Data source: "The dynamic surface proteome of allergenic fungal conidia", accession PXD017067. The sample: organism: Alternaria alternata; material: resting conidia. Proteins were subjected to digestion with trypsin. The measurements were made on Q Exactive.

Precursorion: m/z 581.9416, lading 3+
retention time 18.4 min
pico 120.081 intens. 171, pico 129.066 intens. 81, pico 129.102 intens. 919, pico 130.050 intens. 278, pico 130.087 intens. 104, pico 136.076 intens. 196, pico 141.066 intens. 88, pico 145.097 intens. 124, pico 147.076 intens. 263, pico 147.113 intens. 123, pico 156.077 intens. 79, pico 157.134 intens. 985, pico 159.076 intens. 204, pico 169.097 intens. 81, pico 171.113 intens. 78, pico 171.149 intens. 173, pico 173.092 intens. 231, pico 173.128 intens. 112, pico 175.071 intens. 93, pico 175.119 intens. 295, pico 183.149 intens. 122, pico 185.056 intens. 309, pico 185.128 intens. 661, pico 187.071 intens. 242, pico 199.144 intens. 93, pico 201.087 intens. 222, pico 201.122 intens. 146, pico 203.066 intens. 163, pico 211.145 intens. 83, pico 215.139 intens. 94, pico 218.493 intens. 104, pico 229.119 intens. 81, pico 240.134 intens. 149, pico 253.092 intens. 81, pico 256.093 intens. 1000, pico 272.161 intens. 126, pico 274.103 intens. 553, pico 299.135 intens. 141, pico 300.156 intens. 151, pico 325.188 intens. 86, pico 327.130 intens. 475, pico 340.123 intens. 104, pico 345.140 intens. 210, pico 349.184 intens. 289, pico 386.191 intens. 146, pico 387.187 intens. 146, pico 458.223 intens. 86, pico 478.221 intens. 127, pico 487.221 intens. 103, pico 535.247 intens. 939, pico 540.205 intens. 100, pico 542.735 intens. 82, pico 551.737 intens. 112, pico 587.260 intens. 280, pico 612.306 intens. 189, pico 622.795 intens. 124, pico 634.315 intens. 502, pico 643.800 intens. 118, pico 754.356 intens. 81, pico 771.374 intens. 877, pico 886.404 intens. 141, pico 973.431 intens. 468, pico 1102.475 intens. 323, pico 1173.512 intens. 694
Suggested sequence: IADSAIAESDHVGESSR
Confidence in the match: confident, 99%
Modifications: none; Precursor error: -2.4 ppm; Explained intensity: 63%; Bonds covered: 14 of 16; Neutral mass: 1742.803 Da; Specificity: one end was not made by the enzyme; Order taken from the database: I1-A2
Assignments: 141.066 [internal SA-H2O], 147.076 [internal SS-CO], 157.134 [a2], 159.076 [internal SA], 173.092 [internal AE-CO], 175.071 [internal SS], 175.119 [y1], 185.056 [internal DS-H2O], 185.128 [b2], 187.071 [internal AD], 201.087 [internal AE], 203.066 [internal DS], 253.092 [internal DH], 256.093 [internal ADS-H2O], 272.161 [a3], 274.103 [internal ADS], 300.156 [b3], 340.123 [internal SDH], 345.140 [internal ADSA], 349.184 [y3], 386.191 [y7++], 387.187 [b4], 458.223 [b5], 478.221 [y4], 487.221 [y9++], 535.247 [y5], 542.735 [y10-H2O++], 551.737 [y10++], 587.260 [y11++], 634.315 [y6], 643.800 [y12++], 886.404 [y8], 1102.475 [y10], 1173.512 [y11]